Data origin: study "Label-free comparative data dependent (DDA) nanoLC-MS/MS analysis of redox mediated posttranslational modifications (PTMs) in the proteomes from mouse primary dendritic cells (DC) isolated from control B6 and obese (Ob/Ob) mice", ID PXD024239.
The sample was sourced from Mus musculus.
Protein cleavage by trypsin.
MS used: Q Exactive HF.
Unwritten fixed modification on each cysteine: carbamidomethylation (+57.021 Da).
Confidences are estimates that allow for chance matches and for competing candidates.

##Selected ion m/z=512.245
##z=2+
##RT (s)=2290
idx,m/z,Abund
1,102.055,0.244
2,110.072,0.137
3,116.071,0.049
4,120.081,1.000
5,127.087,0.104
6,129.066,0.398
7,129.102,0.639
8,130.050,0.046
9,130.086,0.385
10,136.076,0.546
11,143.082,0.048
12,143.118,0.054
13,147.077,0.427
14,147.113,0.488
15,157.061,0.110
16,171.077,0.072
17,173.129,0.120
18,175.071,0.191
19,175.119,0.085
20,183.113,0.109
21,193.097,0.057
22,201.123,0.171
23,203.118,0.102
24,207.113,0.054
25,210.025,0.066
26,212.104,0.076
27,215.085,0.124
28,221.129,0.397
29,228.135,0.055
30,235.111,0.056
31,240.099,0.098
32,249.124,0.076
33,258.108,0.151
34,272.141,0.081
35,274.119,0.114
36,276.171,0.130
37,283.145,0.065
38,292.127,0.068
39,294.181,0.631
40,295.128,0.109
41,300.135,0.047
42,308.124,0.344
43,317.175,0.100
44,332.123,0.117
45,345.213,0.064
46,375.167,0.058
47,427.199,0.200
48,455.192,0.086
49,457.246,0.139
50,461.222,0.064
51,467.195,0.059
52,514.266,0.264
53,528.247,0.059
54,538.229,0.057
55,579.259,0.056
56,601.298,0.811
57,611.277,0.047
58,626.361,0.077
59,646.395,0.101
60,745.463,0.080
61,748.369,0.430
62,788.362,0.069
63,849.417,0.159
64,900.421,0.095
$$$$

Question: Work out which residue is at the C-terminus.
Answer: K = lysine.

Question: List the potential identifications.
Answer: SSTFSGYFK (99%)

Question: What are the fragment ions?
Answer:
- 120.081: imm F
- 129.102: y1-H2O
- 130.086: y1-NH3
- 136.076: imm Y
- 147.077: a2
- 147.113: y1
- 157.061: b2-H2O
- 175.071: b2
- 249.124: y4-NH3(2+)
- 258.108: b3-H2O
- 274.119: FSG-H2O internal
- 276.171: y2-H2O
- 292.127: FSG internal
- 294.181: y2
- 308.124: SGY internal
- 455.192: FSGY internal
- 457.246: y3
- 514.266: y4
- 601.298: y5
- 748.369: y6
- 849.417: y7

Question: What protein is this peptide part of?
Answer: Gelsolin (Gsn, P13020), residues 152 to 160.

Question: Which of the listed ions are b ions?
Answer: b2.

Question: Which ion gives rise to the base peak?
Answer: At m/z 120.081: imm F, corresponding to the immonium ion of phenylalanine.